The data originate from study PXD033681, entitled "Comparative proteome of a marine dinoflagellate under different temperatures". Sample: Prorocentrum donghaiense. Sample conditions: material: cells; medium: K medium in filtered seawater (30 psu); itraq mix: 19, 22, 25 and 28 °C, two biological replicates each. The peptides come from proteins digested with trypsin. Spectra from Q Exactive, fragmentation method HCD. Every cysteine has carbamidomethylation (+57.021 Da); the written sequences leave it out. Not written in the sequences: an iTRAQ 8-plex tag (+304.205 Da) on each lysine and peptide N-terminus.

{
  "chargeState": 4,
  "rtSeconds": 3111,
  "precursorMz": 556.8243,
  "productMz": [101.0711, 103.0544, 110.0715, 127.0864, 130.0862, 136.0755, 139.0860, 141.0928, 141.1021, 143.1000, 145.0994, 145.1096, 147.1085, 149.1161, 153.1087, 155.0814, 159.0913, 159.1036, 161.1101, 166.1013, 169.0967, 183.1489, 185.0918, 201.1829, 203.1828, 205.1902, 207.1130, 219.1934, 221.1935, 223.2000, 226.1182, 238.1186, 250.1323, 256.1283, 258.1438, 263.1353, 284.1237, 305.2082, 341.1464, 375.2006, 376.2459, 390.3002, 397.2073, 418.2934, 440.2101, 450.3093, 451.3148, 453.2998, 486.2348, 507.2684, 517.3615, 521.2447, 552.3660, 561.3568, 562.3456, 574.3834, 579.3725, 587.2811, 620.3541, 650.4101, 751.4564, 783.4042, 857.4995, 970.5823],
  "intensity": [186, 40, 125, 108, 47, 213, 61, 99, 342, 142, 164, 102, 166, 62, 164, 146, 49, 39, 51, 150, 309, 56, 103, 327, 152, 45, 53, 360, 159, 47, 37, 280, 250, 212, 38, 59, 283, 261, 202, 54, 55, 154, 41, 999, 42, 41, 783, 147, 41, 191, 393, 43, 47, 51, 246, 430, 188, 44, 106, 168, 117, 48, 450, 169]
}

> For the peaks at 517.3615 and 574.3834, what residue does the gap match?
The peaks are 57.0219 apart, matching glycine (G) with residue mass 57.0215.

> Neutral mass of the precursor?
Neutral mass = 4 × (m/z − 1.00728) = 2223.268 Da.

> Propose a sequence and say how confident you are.
LVGPADLPASFTTAQK
P(correct): 99%
Not ruled out: n/a

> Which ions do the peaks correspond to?
451.3148 = y1; 579.3725 = y2; 650.4101 = y3; 751.4564 = y4; 418.2934 = b1; 517.3615 = b2; 574.3834 = b3; 857.4995 = b6; 970.5823 = b7; 562.3456 = y2-NH3; 390.3002 = a1; 226.1182 = internal GPA; 238.1186 = internal PAS-H2O; 256.1283 = internal PAS; 284.1237 = internal PAD; 397.2073 = internal PADL; 101.0711 = imm Q; 305.2082 = tag ion

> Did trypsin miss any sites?
No site was missed.

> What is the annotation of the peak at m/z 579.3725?
That peak, m/z 579.3725, is y2: the last 2 residues (QK), charge 1+.

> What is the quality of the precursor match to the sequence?
Taking 556.8254 as the calculated m/z, the error equals -2.0 ppm.

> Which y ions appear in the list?
y1, y2, y3 and y4.